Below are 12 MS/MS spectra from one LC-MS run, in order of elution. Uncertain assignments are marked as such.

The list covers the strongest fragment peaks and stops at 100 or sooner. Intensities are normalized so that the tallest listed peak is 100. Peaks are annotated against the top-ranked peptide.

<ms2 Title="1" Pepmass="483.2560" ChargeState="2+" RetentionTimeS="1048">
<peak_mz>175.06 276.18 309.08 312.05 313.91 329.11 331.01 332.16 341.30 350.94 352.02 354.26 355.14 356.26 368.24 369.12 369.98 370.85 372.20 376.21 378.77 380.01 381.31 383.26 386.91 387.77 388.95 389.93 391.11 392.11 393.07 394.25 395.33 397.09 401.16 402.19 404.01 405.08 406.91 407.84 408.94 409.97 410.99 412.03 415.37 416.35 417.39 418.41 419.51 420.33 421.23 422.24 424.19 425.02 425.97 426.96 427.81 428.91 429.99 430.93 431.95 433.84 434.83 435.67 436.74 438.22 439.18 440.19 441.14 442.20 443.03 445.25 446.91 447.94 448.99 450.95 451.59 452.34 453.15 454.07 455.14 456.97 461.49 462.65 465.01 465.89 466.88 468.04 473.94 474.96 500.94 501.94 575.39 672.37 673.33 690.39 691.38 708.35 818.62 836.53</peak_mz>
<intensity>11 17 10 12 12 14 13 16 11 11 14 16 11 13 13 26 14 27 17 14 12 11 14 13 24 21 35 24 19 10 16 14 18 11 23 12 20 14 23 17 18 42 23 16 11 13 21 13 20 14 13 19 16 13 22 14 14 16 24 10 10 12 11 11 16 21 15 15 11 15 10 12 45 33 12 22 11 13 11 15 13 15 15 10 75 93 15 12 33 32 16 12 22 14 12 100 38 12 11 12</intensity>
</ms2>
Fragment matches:
b2+	276.18
y3+	332.16
y7++	409.97
y4+	446.91
p-H2O++	473.94
y5+	575.39
y6+	690.39
y7+	818.62
Leading candidate: FKN[Deamidated]KDGQK
Match confidence: 0.98
Precursor mass error: -0.4 ppm
Matched intensity: 15%
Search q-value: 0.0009

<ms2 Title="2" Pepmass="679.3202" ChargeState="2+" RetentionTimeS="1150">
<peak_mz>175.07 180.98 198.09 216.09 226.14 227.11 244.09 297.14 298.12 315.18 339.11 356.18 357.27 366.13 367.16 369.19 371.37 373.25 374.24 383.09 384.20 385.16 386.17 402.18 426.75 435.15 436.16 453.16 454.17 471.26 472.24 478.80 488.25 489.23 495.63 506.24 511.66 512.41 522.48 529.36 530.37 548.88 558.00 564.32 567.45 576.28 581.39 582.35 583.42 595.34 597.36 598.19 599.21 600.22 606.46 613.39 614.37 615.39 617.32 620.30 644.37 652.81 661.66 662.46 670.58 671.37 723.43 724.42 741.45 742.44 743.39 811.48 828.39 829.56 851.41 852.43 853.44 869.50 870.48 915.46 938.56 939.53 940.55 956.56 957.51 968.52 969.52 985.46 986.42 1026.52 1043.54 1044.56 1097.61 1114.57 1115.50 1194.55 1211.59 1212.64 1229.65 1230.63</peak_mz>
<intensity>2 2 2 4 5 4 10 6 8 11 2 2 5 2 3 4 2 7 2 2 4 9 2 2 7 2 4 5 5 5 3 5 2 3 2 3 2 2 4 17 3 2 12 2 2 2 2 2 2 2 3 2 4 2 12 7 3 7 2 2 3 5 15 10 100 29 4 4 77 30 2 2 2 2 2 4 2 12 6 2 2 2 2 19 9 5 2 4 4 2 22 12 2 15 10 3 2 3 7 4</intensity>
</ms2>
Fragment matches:
a2+	216.09
b2-H2O+	226.14
b2+	244.09
b3-H2O+	297.14
b3-NH3+	298.12
b3+	315.18
y3+	373.25
b4-H2O+	384.20
b4-NH3+	385.16
b4-NH3+ isotope	386.17
b5-H2O+	471.26
y8++	478.80
b5+	489.23
y4+	529.36
y4+ isotope	530.37
y10++	558.00
b6-H2O+	599.21
b11++ or y11-H2O++	606.46
y11++	615.39
b6+	617.32
y5+	644.37
p-H2O++	670.58
y6-H2O+	723.43
y6+	741.45
y6+ isotope	742.44
y7-NH3+	852.43
y7-NH3+ isotope	853.44
y7+	869.50
y7+ isotope	870.48
y8-NH3+	939.53
y8-NH3+ isotope	940.55
y8+	956.56
y8+ isotope	957.51
b9-NH3+	968.52
b9-NH3+ isotope	969.52
b9+	985.46
y9+	1043.54
y9+ isotope	1044.56
y10+	1114.57
y10+ isotope	1115.50
b11-NH3+	1194.55
y11-NH3+	1212.64
y11+	1229.65
y11+ isotope	1230.63
Leading candidate: QN[Deamidated]ASSQPDRPEK
Match confidence: 0.98
Precursor mass error: -0.8 ppm
Matched intensity: 72%
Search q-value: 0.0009

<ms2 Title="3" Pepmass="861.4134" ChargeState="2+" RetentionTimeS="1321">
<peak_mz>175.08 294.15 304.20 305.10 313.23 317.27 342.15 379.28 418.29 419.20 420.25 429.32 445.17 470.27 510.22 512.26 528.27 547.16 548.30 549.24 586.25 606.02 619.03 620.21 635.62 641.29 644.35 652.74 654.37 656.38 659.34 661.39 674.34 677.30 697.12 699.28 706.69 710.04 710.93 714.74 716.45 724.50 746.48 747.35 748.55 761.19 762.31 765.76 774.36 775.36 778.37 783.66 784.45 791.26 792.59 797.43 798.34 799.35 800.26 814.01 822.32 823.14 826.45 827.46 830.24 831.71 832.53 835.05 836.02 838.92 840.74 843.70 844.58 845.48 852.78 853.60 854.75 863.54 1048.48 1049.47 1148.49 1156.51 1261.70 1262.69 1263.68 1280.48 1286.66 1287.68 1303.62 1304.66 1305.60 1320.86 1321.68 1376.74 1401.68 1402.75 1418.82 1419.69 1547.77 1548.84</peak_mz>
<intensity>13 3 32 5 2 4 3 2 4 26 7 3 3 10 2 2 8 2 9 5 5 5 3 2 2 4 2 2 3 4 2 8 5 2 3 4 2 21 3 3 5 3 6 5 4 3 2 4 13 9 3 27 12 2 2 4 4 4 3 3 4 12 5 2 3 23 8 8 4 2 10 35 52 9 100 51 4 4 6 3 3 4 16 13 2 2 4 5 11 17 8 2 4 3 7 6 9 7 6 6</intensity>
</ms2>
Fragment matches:
y1+	175.08
y2+	304.20
y3+	419.20
y3+ isotope	420.25
b4+	548.30
y5-H2O+	656.38
b5-H2O+	659.34
y5+	674.34
b5+	677.30
b11++	710.04
b6-NH3+	774.36
p-H2O++	852.78
b8+	1048.48
b8+ isotope	1049.47
y9-H2O+	1156.51
b10-NH3+	1286.66
b10+	1303.62
b11-NH3+	1401.68
b11-NH3+ isotope	1402.75
b11+	1418.82
b11+ isotope	1419.69
b12+	1547.77
b12+ isotope	1548.84
Leading candidate: YLRDENQEVRN[Deamidated]ER
Match confidence: 0.80
Competing matches: YLRDEN[Deamidated]QEVRNER (0.05); YLRDENQ[Deamidated]EVRNER (0.05)

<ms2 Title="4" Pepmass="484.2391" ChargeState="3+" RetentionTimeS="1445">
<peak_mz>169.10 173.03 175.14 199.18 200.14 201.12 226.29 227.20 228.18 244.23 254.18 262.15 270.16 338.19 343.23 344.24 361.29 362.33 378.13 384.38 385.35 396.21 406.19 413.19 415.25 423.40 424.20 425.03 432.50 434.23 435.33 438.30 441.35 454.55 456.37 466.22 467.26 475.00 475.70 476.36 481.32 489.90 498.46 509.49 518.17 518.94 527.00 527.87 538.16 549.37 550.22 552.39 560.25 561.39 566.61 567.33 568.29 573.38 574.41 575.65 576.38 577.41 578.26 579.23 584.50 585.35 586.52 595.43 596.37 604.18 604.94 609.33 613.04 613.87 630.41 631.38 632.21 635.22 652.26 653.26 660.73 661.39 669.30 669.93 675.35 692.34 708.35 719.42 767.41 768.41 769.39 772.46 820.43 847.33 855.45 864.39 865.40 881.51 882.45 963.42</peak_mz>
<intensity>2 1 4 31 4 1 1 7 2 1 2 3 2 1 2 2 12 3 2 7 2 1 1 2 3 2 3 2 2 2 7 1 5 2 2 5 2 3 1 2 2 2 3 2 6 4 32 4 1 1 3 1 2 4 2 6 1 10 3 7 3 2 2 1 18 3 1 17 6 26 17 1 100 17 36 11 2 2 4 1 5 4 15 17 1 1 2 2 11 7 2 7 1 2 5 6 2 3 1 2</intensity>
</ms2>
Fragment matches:
y1+	175.14
a2+	199.18
b2+	227.20
y2+	262.15
y3+	361.29
y3+ isotope	362.33
y8++	441.35
b5+	456.37
y9++	498.46
y10++	527.00
y5+	573.38
y5+ isotope	574.41
y11++	584.50
b12++	595.43
y12++	613.04
y6+	630.41
y6+ isotope	631.38
y13++	669.30
y7+	767.41
y7+ isotope	768.41
y8+	881.51
y8+ isotope	882.45
Leading candidate: IIGN[Deamidated]GNNHGPDVSR
Match confidence: 0.80
Competing matches: IIGNGN[Deamidated]NHGPDVSR (0.10); IIGNGNN[Deamidated]HGPDVSR (0.05)

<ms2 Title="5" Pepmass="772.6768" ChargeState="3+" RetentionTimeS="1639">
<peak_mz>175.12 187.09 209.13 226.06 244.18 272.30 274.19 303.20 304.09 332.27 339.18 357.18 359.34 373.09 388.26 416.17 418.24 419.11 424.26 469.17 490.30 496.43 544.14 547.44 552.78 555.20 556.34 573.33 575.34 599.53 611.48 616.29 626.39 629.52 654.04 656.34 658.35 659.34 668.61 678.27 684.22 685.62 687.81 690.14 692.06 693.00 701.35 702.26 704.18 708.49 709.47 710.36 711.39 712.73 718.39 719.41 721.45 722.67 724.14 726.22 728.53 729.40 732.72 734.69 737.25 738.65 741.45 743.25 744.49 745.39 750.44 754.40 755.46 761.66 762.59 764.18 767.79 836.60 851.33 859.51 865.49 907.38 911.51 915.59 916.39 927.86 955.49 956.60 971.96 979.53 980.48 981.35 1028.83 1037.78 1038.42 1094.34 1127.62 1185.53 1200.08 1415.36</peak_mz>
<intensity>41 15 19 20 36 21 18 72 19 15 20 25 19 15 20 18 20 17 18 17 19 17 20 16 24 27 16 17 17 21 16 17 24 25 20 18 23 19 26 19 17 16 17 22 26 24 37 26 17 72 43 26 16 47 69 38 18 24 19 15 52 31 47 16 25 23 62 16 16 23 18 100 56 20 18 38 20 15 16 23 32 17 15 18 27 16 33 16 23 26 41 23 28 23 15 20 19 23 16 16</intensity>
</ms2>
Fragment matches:
y1+	175.12
y2+	303.20
b3-H2O+	339.18
b3+	357.18
y3+	418.24
b4-NH3+	469.17
y7++	490.30
y4+	555.20
y9++	629.52
y5-NH3+	701.35
y5+	718.39
y5+ isotope	719.41
b12++	726.22
y13++	859.51
y6+	865.49
y14++ or a8+	916.39
y7+	979.53
y15++	980.48
y16++	1037.78
Leading candidate: NKNELTDEDYN[Deamidated]NFYHDKR
Match confidence: 0.90
Precursor mass error: -0.2 ppm
Matched intensity: 23%

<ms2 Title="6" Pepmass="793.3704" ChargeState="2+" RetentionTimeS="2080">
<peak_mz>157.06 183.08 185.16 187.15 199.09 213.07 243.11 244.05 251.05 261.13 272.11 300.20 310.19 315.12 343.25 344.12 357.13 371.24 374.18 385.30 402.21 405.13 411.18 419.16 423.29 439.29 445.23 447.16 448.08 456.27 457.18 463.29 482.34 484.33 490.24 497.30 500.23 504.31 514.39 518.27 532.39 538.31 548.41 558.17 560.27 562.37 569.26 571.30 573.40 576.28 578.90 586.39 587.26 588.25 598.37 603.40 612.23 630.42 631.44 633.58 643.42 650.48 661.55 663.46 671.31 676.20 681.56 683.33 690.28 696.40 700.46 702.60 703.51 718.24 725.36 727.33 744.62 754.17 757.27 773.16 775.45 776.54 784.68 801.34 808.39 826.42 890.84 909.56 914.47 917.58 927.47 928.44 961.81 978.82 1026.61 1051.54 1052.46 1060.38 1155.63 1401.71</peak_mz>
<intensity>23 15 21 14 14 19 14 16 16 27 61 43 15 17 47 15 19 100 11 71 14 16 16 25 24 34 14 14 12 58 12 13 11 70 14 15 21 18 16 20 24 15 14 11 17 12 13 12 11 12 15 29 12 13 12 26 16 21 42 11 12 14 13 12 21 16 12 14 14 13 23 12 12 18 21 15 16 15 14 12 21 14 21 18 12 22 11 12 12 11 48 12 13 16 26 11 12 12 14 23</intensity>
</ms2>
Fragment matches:
b2+	185.16
a3+	272.11
b3+	300.20
b5+	560.27
y5+	612.23
a6+	631.44
y6+	725.36
p-H2O++	784.68
y7-H2O+	808.39
y7+	826.42
y8+	927.47
y8+ isotope	928.44
y9+	1026.61
y10+	1155.63
y12+	1401.71
Leading candidate: AIDMEVTTLMHSTH
Match confidence: 0.99
Precursor mass error: -0.9 ppm
Matched intensity: 20%
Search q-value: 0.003

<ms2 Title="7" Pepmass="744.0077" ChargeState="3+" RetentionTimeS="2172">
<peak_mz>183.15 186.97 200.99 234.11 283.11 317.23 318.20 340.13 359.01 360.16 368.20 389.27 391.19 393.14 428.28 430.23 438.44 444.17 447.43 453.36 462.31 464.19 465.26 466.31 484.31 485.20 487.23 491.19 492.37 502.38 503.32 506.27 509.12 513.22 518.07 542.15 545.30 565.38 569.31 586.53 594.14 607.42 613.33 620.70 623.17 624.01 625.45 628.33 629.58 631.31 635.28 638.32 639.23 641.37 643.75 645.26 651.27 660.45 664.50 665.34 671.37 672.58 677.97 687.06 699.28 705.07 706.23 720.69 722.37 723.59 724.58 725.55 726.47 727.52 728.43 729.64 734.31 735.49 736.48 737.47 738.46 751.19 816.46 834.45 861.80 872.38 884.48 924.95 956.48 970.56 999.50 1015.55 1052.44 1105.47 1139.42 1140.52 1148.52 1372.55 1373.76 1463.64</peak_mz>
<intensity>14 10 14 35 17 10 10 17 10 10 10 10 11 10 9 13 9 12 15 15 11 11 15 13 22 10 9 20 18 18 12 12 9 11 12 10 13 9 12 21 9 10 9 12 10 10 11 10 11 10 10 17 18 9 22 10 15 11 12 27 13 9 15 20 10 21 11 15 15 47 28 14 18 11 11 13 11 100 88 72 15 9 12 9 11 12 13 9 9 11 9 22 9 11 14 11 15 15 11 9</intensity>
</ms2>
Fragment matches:
a2+	283.11
y8++	453.36
y5+	542.15
y12++	639.23
y6+	671.37
y14-H2O++	723.59
y7+	834.45
b10+	1139.42
b10+ isotope	1140.52
y11+	1148.52
y14+	1463.64
Leading candidate: YFPLFVEGEGGEAYESGHNK
Match confidence: 0.80

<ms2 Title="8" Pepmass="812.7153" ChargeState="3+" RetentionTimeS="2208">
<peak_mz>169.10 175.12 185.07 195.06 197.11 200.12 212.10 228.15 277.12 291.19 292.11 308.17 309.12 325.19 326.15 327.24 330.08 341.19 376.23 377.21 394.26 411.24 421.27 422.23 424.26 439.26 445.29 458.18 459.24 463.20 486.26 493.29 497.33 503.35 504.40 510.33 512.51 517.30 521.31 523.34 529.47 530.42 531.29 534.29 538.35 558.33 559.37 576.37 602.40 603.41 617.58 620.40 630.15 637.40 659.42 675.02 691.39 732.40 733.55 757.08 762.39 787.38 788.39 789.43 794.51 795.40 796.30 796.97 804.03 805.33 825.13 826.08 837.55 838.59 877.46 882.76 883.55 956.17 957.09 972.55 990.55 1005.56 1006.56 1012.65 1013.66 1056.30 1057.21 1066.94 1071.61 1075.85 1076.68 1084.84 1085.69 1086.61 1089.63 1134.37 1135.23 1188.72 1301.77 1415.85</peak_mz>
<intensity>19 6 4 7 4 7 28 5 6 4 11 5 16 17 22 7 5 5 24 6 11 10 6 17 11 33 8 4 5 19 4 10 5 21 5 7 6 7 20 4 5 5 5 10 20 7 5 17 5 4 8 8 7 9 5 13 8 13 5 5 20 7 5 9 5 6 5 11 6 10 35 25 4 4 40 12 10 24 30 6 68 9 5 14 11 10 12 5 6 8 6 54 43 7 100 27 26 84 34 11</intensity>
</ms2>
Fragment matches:
b2+	169.10
y1+	175.12
b4+	325.19
y8++	503.35
y4+	529.47
b12++	602.40
y10++	617.58
y11++	675.02
y12++	732.40
y21+++	789.43
y13++	796.97
y14++ or b16++	825.13
y15++	882.76
y8+	1005.56
y8+ isotope	1006.56
y18++	1056.30
y19++	1084.84
y20++	1134.37
Leading candidate: APVGSIFDGEN[Deamidated]DLDAFEEPTRR
Match confidence: 0.85
Precursor mass error: -0.0 ppm
Matched intensity: 20%
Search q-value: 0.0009

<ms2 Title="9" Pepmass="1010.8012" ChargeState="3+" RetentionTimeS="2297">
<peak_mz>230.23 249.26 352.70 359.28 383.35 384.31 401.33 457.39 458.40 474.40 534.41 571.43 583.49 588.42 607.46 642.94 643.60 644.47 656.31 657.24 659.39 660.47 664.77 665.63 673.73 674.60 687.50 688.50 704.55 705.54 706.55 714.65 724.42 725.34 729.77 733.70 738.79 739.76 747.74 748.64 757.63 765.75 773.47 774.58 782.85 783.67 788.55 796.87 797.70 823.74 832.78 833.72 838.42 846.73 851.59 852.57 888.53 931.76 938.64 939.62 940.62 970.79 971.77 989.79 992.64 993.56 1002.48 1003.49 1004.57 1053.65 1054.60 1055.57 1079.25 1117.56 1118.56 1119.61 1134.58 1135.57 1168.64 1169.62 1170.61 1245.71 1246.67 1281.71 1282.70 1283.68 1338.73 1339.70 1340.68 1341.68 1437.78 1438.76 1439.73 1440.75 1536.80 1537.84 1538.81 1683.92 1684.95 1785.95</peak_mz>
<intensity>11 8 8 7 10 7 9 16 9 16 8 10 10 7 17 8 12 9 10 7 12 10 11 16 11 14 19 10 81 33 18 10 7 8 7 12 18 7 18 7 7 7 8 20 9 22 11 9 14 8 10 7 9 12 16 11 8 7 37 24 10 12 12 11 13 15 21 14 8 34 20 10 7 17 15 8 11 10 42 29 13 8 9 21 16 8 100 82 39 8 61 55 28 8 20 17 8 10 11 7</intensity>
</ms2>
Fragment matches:
b2+	230.23
y6++	352.70
b3+	359.28
b4-NH3+	457.39
b4+	474.40
b5-NH3+	571.43
b5+	588.42
y5+	607.46
b6+	659.39
b12++	674.60
y6-NH3+	687.50
y6-NH3+ isotope	688.50
y6+	704.55
y6+ isotope	705.54
b7+	774.58
b14-H2O++	788.55
b14++	797.70
y7+	851.59
y7+ isotope	852.57
b8+	888.53
y8+	938.64
y8+ isotope	939.62
b18++	989.79
y9+	1053.65
y9+ isotope	1054.60
y10+	1168.64
y10+ isotope	1169.62
b11+	1246.67
y11+	1281.71
y11+ isotope	1282.70
y12+	1338.73
y12+ isotope	1339.70
y13+	1437.78
y13+ isotope	1438.76
y14+	1536.80
y14+ isotope	1537.84
y15+	1683.92
y15+ isotope	1684.95
Leading candidate: KTEDNAN[Deamidated]NDDKTFVVGLDDSFPPMGFR
Match confidence: 0.35
Competing matches: KTEDNANN[Deamidated]DDKTFVVGLDDSFPPMGFR (0.25); KTEDNANNDDKTFVVGLDDSFPPMGFR via the M+1 peak (0.25); KTEDN[Deamidated]ANNDDKTFVVGLDDSFPPMGFR (0.05)

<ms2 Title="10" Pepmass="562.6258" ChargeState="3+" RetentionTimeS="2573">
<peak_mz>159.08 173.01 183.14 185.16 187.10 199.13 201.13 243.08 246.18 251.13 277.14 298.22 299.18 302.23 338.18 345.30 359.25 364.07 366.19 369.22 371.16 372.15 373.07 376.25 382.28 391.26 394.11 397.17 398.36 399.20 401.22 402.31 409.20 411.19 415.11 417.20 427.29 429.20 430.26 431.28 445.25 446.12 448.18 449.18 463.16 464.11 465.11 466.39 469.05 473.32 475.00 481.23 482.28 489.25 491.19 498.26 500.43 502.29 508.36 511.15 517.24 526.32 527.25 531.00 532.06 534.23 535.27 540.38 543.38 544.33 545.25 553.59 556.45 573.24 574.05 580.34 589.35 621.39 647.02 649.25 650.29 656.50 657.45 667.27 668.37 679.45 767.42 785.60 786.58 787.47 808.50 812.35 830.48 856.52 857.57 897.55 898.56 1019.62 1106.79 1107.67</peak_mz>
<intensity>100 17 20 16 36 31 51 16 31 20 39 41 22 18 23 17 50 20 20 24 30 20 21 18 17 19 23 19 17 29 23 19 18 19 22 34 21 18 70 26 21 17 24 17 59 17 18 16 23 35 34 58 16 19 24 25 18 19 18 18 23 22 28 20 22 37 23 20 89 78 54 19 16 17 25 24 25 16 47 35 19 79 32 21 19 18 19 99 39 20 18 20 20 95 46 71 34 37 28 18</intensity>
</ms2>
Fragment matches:
a2+	159.08
b2+	187.10
y2+	246.18
y3+	359.25
b4+	417.20
y4+	430.26
y4+ isotope	431.28
y5-NH3+	526.32
y5+	543.38
b6-H2O+	649.25
b6-H2O+ isotope	650.29
y6+	656.50
y6+ isotope	657.45
b6+	667.27
y7+	785.60
y7+ isotope	786.58
b7-H2O+	812.35
y8+	856.52
y8+ isotope	857.57
y9+	1019.62
Leading candidate: SVDDYSYAELLALVK
Match confidence: 0.99
Precursor mass error: -0.2 ppm
Matched intensity: 33%
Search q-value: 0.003

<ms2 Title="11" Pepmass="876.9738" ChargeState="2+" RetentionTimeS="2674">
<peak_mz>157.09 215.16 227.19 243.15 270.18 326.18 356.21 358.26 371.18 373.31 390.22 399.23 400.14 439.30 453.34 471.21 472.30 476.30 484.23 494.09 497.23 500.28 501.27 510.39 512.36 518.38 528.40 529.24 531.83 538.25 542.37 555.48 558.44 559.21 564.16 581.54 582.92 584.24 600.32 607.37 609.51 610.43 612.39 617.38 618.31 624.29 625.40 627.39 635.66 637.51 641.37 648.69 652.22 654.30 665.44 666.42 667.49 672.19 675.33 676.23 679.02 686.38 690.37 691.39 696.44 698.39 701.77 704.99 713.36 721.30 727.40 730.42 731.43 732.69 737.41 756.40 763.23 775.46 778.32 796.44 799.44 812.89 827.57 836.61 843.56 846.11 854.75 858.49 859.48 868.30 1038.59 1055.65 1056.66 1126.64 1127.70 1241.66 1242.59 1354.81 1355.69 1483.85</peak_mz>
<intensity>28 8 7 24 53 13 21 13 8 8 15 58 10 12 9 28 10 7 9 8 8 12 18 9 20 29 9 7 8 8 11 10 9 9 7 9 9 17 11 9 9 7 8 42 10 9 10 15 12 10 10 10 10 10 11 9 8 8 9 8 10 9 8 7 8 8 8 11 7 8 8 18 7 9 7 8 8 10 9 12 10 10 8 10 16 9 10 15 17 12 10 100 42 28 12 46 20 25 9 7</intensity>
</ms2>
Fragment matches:
b1+	157.09
b2+	270.18
a3+	371.18
y3-NH3+	373.31
y3+	390.22
b3+	399.23
b3+ isotope	400.14
y4-H2O+	500.28
y4-NH3+	501.27
b4+	512.36
y4+	518.38
y9++	528.40
y5-NH3+	600.32
y11-H2O++	612.39
y5+	617.38
y5+ isotope	618.31
b5+	627.39
b6+	698.39
y6-NH3+	713.36
y6+	730.42
y6+ isotope	731.43
y7+	843.56
p-H2O++	868.30
y9-NH3+	1038.59
y9+	1055.65
y9+ isotope	1056.66
y10+	1126.64
y10+ isotope	1127.70
y11+	1241.66
y11+ isotope	1242.59
y12+	1354.81
y12+ isotope	1355.69
y13+	1483.85
Leading candidate: [Carbamyl]-LLELDAPDIIVQNEK
Match confidence: 0.85
Precursor mass error: +1.4 ppm
Matched intensity: 51%
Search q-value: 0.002

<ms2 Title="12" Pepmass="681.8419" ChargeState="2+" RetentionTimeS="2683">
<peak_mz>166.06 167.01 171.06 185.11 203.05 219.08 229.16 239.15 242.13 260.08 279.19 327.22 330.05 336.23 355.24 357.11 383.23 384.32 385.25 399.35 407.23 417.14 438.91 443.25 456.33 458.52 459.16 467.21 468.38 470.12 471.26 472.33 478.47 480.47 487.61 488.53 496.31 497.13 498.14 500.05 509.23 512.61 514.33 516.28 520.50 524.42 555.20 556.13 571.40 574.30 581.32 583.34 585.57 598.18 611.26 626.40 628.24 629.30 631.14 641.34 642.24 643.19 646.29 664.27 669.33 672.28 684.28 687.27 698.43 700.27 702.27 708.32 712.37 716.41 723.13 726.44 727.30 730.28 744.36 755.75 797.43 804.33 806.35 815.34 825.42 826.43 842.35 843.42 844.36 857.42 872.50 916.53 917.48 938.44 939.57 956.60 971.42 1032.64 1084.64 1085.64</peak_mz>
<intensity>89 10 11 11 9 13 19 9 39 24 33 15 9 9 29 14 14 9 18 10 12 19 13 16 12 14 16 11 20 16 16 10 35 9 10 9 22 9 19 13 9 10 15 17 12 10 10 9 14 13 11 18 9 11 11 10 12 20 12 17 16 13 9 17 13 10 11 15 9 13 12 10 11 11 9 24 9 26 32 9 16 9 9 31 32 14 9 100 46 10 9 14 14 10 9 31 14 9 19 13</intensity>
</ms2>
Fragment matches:
y1+	166.06
b2+	229.16
y2+	279.19
y3+	336.23
y4+	407.23
b4+	443.25
y5+	520.50
b6-H2O+	669.33
b6+	687.27
b7+	744.36
b8-H2O+	825.42
b8+	843.42
b8+ isotope	844.36
b9+	956.60
b11+	1084.64
b11+ isotope	1085.64
Leading candidate: IDVDEN[Deamidated]GVIAGLF
Match confidence: 0.95
Precursor mass error: -1.6 ppm
Matched intensity: 30%
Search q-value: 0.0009

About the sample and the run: Pooled cell aggregates bead-beaten, 30 kDa filter washed, FASP with DTT/iodoacetamide and trypsin; nanoLC C18 30 min gradient, Orbitrap Fusion Lumos positive ESI data-dependent acquisition, label-free. Conditions of this sample: organism: enrichment culture (Acetobacterium wieringae and Comamonas sp.); material: cells; medium: H2/bicarbonate minimal medium; treatment: isoprene; time: 10 days. The peptides result from digestion with trypsin. Fragmentation by HCD; spectra measured on Orbitrap Fusion Lumos. The fragment scans are low resolution (about ±0.5 m/z).